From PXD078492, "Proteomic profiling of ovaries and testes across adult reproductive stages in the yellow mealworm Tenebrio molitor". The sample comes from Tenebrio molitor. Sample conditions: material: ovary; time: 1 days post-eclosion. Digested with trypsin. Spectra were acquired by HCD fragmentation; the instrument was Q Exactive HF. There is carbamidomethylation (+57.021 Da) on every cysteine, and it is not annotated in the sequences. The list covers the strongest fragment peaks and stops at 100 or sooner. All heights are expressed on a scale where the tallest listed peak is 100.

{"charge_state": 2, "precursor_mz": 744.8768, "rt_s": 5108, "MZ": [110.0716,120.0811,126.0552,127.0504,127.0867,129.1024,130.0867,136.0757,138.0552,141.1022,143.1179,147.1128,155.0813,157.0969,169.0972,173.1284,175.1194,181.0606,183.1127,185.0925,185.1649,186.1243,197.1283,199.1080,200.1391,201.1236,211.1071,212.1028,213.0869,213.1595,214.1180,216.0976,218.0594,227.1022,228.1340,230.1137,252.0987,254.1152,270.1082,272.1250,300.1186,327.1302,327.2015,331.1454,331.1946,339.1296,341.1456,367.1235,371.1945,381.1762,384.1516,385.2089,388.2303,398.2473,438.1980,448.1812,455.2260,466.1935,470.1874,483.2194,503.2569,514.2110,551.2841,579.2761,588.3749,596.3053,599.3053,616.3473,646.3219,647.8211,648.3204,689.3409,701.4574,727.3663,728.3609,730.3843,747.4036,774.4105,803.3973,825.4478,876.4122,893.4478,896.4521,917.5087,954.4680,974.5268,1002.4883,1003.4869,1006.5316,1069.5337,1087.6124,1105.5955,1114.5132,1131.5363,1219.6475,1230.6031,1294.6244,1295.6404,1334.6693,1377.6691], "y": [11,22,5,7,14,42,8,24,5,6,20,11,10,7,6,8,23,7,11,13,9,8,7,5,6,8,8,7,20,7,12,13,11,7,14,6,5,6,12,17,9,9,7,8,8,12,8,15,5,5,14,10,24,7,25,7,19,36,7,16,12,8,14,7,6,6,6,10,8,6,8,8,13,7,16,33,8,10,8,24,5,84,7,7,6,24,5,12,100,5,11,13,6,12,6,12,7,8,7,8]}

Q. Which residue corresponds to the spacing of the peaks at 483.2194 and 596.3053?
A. The separation is 113.0859, consistent with leucine or isoleucine (L/I) at residue mass 113.0841.

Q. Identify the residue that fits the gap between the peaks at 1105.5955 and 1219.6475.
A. Observed difference: 114.0520. Matching residue: asparagine (N). Residue mass: 114.0429.

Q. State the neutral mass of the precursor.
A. Using (m/z − 1.00728) × 2, the mass is 1487.739 Da.

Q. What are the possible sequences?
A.
* GPDNVIYNLDNVR (prob. 0.99)

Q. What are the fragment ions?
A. y8+ = 1006.53; y7+ = 893.45; b5-NH3+ = 466.19; y6+ = 730.38; imm Y = 136.08; y3+ = 388.23; y1+ = 175.12; a5+ = 455.23; b5+ = 483.22; b4-NH3+ = 367.12; b4+ = 384.15; a2+ = 127.09; y9+ = 1105.60; y4+ = 503.26; b3+ = 270.11; b2+ = 155.08; y5+ = 616.35; int PDN = 327.13; int NVI = 327.20; y11+ = 1334.67; b6-NH3+ = 579.28; y10+ = 1219.65; b6+ = 596.31; b3-H2O+ = 252.10

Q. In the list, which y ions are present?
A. y1, y3, y4, y5, y6, y7, y8, y9, y10 and y11.

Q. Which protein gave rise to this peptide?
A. Apolipophorin (GEV33_014302, A0A8J6LD42), residues 1122 to 1134.

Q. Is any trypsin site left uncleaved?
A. No missed cleavages.

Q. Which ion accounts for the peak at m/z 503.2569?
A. It is y4+ at m/z 503.2569: the last 4 residues (DNVR), charge 1+.